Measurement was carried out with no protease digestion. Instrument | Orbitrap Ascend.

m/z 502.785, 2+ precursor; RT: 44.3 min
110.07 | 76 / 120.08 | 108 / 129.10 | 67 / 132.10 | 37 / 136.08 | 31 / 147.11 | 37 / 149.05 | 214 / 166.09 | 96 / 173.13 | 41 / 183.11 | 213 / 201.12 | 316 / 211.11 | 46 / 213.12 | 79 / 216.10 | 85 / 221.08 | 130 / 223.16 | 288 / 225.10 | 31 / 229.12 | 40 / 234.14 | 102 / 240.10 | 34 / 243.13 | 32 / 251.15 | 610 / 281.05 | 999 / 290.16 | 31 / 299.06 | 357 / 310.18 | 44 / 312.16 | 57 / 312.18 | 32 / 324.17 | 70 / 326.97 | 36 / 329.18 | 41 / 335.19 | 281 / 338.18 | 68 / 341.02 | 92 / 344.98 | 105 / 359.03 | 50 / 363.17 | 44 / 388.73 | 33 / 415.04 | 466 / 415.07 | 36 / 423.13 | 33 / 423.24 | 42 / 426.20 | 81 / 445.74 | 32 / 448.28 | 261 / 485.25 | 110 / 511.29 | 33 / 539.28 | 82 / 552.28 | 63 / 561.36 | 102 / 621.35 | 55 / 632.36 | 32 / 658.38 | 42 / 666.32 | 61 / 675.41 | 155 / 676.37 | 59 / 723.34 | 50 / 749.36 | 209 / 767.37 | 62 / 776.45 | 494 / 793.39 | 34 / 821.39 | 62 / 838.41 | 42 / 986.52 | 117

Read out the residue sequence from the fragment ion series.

Since the precursor at m/z 502.785 has charge 2+, its neutral mass is 1003.555 Da.

y series (read from the C-terminus; start 19.018, water plus a proton):
y1 147.11: +128.09 = K
y2 234.14: +87.03 = S
y3 335.19: +101.05 = T
y4 448.28: +113.09 = L/I
y5 561.36: +113.08 = L/I
y6 675.41: +114.05 = N
y7 776.45: +101.04 = T
From: last y ion; to: whole peptide (MH+); difference: 228.11 = perhaps D + L/I, or E + V, or M + P (order unknown)

The steps fix <228.11>TNLLTSK, where a mass stands for residues that they leave open. L = Leu or Ile.

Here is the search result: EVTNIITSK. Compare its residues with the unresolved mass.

Gap 228.11 -> EV (228.111)
Whole peptide: calculated 1003.555 Da, measured 1003.555.

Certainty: 99%
Matched peaks: 147.11: y1; 234.14: y2; 335.19: y3; 448.28: y4; 561.36: y5; 675.41: y6; 776.45: y7; 388.73: y7++; 229.12: b2; 129.10: y1-H2O; 658.38: y6-NH3; 211.11: b2-H2O; 312.16: b3-H2O; 426.20: b4-H2O; 539.28: b5-H2O; 201.12: a2; 329.18: internal TNI